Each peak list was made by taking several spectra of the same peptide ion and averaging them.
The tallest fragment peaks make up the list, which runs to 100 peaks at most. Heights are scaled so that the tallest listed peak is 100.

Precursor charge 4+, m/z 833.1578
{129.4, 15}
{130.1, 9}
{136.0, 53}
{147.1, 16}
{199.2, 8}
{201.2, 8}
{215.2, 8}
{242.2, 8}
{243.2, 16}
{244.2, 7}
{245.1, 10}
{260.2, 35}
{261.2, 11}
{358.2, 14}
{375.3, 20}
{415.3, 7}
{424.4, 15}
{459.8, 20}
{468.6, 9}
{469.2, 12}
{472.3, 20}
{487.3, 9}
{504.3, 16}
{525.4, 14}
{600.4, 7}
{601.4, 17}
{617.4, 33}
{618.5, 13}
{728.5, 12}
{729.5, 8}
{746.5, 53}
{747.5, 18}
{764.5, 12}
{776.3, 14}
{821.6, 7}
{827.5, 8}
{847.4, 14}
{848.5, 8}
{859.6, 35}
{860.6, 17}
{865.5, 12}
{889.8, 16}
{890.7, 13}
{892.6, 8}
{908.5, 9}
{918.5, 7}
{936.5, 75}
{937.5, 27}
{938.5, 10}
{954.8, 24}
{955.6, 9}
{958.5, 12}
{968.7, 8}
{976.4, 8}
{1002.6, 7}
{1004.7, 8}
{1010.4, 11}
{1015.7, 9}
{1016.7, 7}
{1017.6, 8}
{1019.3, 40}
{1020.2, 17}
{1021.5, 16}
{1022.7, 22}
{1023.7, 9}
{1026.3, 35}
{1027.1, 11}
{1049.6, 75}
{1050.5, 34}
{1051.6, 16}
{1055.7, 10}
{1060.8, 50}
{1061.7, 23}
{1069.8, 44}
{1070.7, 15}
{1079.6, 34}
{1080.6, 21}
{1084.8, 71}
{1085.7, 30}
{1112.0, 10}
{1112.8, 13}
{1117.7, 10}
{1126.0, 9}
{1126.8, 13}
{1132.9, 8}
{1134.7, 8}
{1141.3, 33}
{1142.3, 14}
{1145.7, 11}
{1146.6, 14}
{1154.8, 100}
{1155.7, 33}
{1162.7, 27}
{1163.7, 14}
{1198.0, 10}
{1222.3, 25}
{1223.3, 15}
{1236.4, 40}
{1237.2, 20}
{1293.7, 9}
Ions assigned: y(1) = 147.1, y(2) = 260.2, y(3) = 375.3, y(4) = 504.3, y(5) = 617.4, y(6) = 746.5, y(7) = 859.6, y(8) = 1022.7, y(9) = 1079.6, y(16)++ = 954.8, y(17)++ = 1019.3, y(18)++ = 1084.8, y(19)++ = 1141.3, y(20)++ = 1198.0, b(4) = 472.3, b(5) = 601.4, b(6) = 764.5, b(7) = 865.5, b(8) = 936.5, b(9) = 1049.6, b(9)++ = 525.4, b(10) = 1162.7, b(11) = 1293.7, b(16)++ = 968.7, b(17)++ = 1026.3, b(18)++ = 1069.8, b(20)++ = 1154.8, b(21)++ = 1236.4, y(1)-NH3 = 130.1, y(2)-H2O = 242.2, y(2)-NH3 = 243.2, y(4)-NH3 = 487.3, y(5)-NH3 = 600.4, b(7)-H2O = 847.4, b(8)-H2O = 918.5, b(18)-H2O++ = 1060.8, a(8) = 908.5, a(9) = 1021.5, a(10) = 1134.7, b(20)-H2O++ or b(10)-NH3 = 1145.7, imm. Y = 136.0, y(5) isotope = 618.5, y(6) isotope = 747.5, b(7)-H2O isotope = 848.5, y(7) isotope = 860.6, b(8) isotope = 937.5, y(8) isotope = 1023.7, b(9) isotope = 1050.5, y(9) isotope = 1080.6, b(10) isotope = 1163.7
Potential peptides:
1) ERADEYTALIMEELDRDSLGYIELEDLK	firm, 99%
Chemical formula: C144H229N35O53S
Share of listed intensity explained: 68%

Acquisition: Source species: Zea mays. Ions fragmented via HCD. The fragment scans are low resolution (about ±0.5 m/z).